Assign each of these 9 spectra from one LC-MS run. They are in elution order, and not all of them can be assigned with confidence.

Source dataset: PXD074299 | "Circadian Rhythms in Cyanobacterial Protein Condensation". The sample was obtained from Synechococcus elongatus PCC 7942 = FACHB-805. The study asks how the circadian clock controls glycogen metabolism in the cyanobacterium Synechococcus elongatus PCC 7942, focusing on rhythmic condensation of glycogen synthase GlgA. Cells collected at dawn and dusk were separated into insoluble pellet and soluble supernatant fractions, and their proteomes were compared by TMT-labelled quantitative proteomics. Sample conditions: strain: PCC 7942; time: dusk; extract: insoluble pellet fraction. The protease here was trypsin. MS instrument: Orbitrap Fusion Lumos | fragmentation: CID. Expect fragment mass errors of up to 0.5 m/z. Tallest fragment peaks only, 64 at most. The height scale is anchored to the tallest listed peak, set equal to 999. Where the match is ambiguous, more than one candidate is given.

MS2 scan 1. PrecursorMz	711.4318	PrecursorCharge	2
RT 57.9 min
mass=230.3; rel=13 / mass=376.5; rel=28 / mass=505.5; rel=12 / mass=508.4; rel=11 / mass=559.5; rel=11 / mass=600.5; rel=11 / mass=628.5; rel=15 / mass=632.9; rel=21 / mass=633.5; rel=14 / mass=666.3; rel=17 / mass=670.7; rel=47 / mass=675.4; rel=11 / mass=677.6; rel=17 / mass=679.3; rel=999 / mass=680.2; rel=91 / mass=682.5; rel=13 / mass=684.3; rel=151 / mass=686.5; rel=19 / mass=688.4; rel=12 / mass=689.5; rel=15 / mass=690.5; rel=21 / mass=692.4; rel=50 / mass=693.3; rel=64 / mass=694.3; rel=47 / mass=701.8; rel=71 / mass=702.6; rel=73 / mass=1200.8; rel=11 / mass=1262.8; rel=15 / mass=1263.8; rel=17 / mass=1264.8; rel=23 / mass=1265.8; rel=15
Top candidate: (tmt)-RLEAM(ox)SIK(tmt) - less likely
Marked peaks: 376.5 -> y1; 702.6 -> precursor-H2O^2+

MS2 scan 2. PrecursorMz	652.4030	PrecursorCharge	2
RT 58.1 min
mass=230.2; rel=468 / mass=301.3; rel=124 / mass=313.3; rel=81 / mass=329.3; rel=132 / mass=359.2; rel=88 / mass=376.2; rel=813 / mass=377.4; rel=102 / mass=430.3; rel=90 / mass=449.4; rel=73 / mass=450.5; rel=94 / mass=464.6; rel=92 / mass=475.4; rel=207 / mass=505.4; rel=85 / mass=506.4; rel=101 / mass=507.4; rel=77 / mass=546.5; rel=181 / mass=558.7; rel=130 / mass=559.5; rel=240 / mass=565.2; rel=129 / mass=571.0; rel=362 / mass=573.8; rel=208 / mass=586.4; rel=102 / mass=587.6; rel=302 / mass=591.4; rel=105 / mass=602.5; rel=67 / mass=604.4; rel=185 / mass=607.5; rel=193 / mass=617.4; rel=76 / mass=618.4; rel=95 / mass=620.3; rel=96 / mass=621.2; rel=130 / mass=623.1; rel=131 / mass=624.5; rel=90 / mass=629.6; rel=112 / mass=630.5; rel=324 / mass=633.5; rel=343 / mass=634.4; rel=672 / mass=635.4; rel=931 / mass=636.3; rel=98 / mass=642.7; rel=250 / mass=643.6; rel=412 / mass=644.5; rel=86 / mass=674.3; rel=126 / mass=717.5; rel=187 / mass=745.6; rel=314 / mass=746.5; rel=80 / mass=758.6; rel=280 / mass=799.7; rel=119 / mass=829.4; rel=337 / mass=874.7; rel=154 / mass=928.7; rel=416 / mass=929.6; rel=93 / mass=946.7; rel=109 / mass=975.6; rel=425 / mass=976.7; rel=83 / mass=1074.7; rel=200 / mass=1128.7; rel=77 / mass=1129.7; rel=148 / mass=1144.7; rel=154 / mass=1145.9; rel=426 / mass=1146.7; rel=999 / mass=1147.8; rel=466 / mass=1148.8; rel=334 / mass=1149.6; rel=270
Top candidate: (tmt)-VTEAQAVK(tmt) - almost certain
Mods: a TMT 6/10/11-plex tag on the N-terminus and a TMT 6/10/11-plex tag on K8
Calculated monoisotopic mass: 1302.7913 Da
Bonds covered: 7 of 7
Marked peaks: 301.3 -> a1; 329.3 -> b1; 376.2 -> y1; 430.3 -> b2; 475.4 -> y2; 546.5 -> y3; 559.5 -> b3; 602.5 -> a4; 630.5 -> b4; 643.6 -> precursor-H2O^2+; 745.6 -> y5; 746.5 -> y5 isotope; 758.6 -> b5; 829.4 -> b6; 874.7 -> y6; 928.7 -> b7; 929.6 -> b7 isotope; 975.6 -> y7; 976.7 -> y7 isotope

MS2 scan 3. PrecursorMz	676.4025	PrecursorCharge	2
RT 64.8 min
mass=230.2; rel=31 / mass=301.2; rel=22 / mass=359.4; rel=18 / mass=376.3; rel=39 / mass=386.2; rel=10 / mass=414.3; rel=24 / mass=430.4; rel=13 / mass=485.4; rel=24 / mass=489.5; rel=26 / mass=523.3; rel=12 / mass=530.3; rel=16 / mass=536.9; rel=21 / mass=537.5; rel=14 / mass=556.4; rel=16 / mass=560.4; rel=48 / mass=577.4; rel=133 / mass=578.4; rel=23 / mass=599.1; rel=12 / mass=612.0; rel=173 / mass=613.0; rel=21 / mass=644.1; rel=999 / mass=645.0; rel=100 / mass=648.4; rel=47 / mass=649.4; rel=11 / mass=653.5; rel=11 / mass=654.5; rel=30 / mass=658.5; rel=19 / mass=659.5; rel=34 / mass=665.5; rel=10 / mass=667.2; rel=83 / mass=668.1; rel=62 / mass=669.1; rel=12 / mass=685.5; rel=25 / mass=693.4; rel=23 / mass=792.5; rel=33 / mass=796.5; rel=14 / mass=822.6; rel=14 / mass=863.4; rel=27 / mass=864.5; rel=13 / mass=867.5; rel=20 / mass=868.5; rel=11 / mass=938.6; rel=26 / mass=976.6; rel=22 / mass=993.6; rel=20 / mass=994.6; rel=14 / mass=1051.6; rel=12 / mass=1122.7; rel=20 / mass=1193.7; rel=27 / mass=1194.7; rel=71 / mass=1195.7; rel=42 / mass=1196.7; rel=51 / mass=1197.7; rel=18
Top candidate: (tmt)-AIAAEGSFK(tmt) - highly likely
Mods: a TMT 6/10/11-plex tag on the N-terminus and a TMT 6/10/11-plex tag on K9
Calculated monoisotopic mass: 1350.7913 Da
Bonds covered: 7 of 8
Marked peaks: 301.2 -> b1; 376.3 -> y1; 414.3 -> b2; 485.4 -> b3; 523.3 -> y2; 556.4 -> b4; 667.2 -> precursor-H2O^2+; 685.5 -> b5; 938.6 -> y7; 976.6 -> b8

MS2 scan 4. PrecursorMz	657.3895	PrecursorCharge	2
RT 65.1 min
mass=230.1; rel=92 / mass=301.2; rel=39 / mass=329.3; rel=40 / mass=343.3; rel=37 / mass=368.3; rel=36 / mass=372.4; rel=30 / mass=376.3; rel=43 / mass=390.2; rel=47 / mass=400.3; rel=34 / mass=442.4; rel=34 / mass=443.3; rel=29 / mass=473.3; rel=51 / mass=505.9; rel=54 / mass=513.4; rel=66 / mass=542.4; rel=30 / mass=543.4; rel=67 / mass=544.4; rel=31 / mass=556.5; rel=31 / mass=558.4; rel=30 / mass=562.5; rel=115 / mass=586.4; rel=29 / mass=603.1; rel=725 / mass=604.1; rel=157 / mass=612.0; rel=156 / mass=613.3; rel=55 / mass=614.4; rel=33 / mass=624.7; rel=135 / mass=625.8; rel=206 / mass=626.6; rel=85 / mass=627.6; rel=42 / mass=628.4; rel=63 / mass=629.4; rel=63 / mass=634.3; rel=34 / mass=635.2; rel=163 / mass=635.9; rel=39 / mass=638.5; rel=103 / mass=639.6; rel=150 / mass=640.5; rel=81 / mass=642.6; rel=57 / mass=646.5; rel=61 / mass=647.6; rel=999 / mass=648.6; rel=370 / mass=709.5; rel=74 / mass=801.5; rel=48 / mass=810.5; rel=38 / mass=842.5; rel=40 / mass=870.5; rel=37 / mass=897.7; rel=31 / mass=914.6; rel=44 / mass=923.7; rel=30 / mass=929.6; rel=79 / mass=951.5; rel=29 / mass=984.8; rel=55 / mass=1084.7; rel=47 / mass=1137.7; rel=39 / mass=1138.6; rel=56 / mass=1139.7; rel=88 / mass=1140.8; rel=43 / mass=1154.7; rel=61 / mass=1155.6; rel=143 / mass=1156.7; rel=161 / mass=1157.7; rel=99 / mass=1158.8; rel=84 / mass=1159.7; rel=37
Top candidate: (tmt)-GLITNNSPLR - highly likely
Mods: a TMT 6/10/11-plex tag on the N-terminus
Calculated monoisotopic mass: 1312.7666 Da
Bonds covered: 5 of 9
Marked peaks: 368.3 -> y3-NH3; 372.4 -> a2; 400.3 -> b2; 513.4 -> b3; 801.5 -> y7; 842.5 -> b6; 914.6 -> y8; 929.6 -> b7; 1139.7 -> b9; 1140.8 -> b9 isotope

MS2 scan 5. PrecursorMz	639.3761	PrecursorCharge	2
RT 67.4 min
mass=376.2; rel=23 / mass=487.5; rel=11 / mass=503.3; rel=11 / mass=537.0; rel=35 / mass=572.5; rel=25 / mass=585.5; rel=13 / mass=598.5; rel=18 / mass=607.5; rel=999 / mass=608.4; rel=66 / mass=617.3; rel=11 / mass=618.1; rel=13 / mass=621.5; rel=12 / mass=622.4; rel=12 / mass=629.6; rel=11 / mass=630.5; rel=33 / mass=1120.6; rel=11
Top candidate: (tmt)-TTAALGM(ox)VLR - about even
Marked peaks: 503.3 -> b3; 630.5 -> precursor-H2O^2+

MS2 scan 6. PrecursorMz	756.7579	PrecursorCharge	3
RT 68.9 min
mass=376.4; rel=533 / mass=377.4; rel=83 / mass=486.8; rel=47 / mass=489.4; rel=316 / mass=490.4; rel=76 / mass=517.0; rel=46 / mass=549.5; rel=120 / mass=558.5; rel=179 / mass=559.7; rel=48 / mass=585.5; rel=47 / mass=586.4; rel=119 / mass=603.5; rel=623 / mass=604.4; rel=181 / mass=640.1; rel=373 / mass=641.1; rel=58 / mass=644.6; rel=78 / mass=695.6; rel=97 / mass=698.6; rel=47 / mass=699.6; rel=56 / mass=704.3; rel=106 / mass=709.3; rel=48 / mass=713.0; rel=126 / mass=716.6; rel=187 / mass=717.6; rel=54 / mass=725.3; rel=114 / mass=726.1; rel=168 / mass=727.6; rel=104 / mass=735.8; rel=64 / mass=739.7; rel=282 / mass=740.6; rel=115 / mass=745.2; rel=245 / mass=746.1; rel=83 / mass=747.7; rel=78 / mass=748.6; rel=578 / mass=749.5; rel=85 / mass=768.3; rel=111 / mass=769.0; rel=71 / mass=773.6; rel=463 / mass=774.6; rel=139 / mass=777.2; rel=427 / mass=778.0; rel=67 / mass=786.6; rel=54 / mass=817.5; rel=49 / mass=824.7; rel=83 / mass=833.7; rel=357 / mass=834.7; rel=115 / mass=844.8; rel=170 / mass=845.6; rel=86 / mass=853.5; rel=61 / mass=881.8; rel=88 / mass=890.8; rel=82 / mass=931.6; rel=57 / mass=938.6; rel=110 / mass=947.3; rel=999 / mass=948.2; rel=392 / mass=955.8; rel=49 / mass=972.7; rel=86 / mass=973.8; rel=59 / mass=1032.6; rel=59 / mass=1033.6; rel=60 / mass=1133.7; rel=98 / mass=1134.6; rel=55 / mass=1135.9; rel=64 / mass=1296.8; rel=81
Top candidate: (tmt)-IQSTSANTTYQAGLNLK(tmt) - almost certain
Mods: a TMT 6/10/11-plex tag on the N-terminus and a TMT 6/10/11-plex tag on K17
Calculated monoisotopic mass: 2267.2527 Da
Bonds covered: 11 of 16
Marked peaks: 376.4 -> y1; 377.4 -> y1 isotope; 486.8 -> y7^2+; 489.4 -> y2; 490.4 -> y2 isotope; 517.0 -> b8^2+; 558.5 -> b3 or b9-H2O^2+; 585.5 -> y3-H2O; 586.4 -> y3-NH3; 603.5 -> y3; 604.4 -> y3 isotope; 640.1 -> b10-H2O^2+; 698.6 -> y4-H2O; 699.6 -> y4-NH3; 713.0 -> b11^2+; 716.6 -> y4; 739.7 -> b12-H2O^2+; 748.6 -> b12^2+; 773.6 -> y5; 774.6 -> y5 isotope; 777.2 -> b13^2+; 817.5 -> b6; 824.7 -> b14-H2O^2+; 833.7 -> b14^2+; 844.8 -> y6; 845.6 -> y6 isotope; 881.8 -> b15-H2O^2+; 890.8 -> b15^2+ or y15-H2O^2+; 931.6 -> b7; 947.3 -> b16^2+; 972.7 -> y7; 973.8 -> y7 isotope; 1032.6 -> b8; 1133.7 -> b9; 1134.6 -> b9 isotope; 1135.9 -> y8; 1296.8 -> b10

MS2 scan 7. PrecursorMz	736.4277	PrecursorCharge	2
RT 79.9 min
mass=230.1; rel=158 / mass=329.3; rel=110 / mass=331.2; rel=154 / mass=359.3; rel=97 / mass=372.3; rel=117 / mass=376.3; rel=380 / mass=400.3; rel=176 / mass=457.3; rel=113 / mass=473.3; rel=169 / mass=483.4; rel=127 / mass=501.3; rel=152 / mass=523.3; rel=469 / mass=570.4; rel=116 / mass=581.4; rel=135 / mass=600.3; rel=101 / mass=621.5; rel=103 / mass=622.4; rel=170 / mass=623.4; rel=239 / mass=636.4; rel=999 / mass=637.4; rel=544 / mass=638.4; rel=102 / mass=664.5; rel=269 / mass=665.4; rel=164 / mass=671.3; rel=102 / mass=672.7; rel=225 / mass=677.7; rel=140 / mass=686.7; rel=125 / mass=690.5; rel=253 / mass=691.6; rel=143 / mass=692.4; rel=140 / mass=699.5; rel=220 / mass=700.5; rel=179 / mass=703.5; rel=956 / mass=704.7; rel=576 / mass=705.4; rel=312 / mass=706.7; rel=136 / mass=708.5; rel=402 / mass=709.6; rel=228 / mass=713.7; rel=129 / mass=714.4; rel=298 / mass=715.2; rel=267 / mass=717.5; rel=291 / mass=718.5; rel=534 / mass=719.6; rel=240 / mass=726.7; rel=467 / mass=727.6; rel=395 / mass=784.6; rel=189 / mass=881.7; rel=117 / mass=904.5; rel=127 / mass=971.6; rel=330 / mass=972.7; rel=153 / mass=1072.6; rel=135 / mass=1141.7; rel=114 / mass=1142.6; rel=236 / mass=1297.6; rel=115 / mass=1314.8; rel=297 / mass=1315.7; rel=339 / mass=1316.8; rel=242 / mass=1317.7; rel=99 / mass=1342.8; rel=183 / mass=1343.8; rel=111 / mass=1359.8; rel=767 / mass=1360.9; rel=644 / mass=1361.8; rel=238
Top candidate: no reliable match

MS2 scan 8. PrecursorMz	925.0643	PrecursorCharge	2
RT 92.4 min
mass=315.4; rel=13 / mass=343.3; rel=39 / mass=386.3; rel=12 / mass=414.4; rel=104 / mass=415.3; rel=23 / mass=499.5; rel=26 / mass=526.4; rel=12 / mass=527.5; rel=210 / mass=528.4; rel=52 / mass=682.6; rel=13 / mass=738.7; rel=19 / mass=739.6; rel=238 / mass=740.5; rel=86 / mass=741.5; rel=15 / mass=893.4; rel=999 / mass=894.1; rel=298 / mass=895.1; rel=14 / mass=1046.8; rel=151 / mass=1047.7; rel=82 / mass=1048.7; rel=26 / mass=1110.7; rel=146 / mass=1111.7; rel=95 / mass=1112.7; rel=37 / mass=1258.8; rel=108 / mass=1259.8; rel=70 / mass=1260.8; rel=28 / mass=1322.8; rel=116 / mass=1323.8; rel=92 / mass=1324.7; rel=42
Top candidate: (tmt)-LAIPDPIAM(ox)PALLLR - highly likely
Mods: a TMT 6/10/11-plex tag on the N-terminus and oxidation on M9
Calculated monoisotopic mass: 1848.1110 Da
Bonds covered: 5 of 14
Marked peaks: 315.4 -> a1; 343.3 -> b1; 386.3 -> a2; 414.4 -> b2; 499.5 -> a3; 527.5 -> b3; 528.4 -> b3 isotope; 682.6 -> y6; 739.6 -> b5; 740.5 -> b5 isotope; 1110.7 -> y10; 1111.7 -> y10 isotope; 1322.8 -> y12; 1323.8 -> y12 isotope

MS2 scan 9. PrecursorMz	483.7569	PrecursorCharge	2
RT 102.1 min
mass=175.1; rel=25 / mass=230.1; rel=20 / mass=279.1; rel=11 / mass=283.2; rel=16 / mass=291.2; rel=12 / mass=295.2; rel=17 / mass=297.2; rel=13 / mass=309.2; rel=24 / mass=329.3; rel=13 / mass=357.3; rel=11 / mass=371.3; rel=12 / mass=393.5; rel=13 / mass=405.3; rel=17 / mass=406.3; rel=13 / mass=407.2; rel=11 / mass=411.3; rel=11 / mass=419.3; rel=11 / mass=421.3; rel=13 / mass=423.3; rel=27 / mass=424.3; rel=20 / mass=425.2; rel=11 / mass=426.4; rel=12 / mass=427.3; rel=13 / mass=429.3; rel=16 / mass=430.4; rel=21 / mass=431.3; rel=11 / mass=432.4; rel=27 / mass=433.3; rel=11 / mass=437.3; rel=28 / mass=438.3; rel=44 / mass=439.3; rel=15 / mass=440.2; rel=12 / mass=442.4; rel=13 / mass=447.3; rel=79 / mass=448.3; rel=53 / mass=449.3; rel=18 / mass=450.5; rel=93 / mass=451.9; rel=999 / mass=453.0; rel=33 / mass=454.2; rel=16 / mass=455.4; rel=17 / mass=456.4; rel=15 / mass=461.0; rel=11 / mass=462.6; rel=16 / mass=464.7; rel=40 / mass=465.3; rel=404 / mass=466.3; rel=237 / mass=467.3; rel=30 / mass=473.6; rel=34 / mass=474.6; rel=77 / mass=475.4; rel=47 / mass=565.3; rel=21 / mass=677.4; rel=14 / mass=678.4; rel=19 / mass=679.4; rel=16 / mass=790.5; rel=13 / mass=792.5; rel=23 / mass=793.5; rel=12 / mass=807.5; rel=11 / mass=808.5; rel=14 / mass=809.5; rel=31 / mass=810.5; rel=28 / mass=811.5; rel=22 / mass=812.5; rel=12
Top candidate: none found